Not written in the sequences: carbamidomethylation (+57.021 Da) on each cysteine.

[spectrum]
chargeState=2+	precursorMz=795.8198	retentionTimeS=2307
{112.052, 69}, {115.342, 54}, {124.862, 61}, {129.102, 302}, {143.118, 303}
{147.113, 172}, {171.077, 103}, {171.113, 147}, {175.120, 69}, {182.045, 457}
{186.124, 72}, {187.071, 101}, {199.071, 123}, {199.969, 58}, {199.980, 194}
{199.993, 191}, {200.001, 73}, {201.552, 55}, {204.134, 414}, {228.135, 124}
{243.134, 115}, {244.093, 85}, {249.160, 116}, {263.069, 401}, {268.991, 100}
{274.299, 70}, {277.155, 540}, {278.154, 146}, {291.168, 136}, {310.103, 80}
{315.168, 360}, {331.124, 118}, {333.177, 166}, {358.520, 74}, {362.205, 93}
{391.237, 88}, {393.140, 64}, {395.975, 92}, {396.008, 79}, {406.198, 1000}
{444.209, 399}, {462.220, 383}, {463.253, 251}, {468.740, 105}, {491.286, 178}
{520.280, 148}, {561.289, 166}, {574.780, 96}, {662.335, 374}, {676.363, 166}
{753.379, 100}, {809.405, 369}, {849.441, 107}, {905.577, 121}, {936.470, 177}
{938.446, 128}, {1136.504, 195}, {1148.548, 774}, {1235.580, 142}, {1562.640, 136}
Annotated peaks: 147.113 [y1 +K], 204.134 [y2 +G], 333.177 [y3 +E], 462.220 [y4 +E], 561.289 [y5 +V], 662.335 [y6 +T], 809.405 [y7 +F], 938.446 [y8 +E], 263.069 [b2 +DM[Oxidation]], 129.102 [y1-H2O], 186.124 [y2-H2O], 315.168 [y3-H2O], 444.209 [y4-H2O], 1136.504 [y10-CH4SO], 199.071 [b2-CH4SO]
Rank 1: DM[Oxidation]QDM[Oxidation]EFTVEEGK, 99%
Modified residues: oxidation on M2 and oxidation on M5
Molecular formula: C64H99N15O28S2
Calculated mass: 1589.6225 Da
Share of listed intensity explained: 35%
Bond coverage: 9 of 12
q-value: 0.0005
Looks chimeric with: INESPDSHNFYLR, charge 2, m/z 796.38; its peaks: 175.120 [y1], 228.135 [b2], 849.441 [y6], 936.470 [y7], 1148.548 [y9], 1235.580 [y10]

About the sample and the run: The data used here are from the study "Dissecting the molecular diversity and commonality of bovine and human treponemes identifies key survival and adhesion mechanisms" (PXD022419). Recorded for this sample: organism: Treponema phagedenis; material: cell pellet. Peptides were produced with trypsin as the protease. The instrument used was Q Exactive.